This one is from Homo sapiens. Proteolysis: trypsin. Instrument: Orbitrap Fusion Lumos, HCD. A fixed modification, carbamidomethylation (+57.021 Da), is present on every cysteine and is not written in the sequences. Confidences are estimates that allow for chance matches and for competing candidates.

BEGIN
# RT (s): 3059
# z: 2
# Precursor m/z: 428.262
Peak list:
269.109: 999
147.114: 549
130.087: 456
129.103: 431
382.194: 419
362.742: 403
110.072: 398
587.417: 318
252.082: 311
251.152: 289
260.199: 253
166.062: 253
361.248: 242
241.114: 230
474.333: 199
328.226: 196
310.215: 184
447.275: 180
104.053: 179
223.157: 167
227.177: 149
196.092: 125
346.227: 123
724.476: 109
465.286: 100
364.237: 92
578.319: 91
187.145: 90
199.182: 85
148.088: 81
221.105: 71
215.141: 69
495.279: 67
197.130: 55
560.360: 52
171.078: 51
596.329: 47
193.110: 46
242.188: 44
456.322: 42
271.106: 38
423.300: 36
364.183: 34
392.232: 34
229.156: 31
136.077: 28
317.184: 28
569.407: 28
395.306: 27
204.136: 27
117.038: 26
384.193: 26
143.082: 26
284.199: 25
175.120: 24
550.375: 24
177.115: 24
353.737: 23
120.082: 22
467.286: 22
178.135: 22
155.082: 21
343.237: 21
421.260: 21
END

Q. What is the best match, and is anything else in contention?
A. MHLLTLK
Probability: 99%

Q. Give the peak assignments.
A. immonium M at 104.05; immonium H at 110.07; y1-18 at 129.10; y1-17 at 130.09; y1 at 147.11; internal LT-28 at 187.15; internal LT-18 at 197.13; internal LL-28 at 199.18; internal LT at 215.14; internal HL-28 at 223.16; internal LL at 227.18; y4-17^2 at 229.16; a2 at 241.11; y2-18 at 242.19; internal HL at 251.15; y2 at 260.20; b2 at 269.11; internal LLT-18 at 310.22; internal LLT at 328.23; y3-18 at 343.24; y6-18^2 at 353.74; y3 at 361.25; y6^2 at 362.74; b3-18 at 364.18; internal HLL at 364.24; b3 at 382.19; y4-18 at 456.32; internal HLLT at 465.29; a4 at 467.29; y4 at 474.33; b4 at 495.28; y5-18 at 569.41; b5-18 at 578.32; y5 at 587.42; b5 at 596.33; y6 at 724.48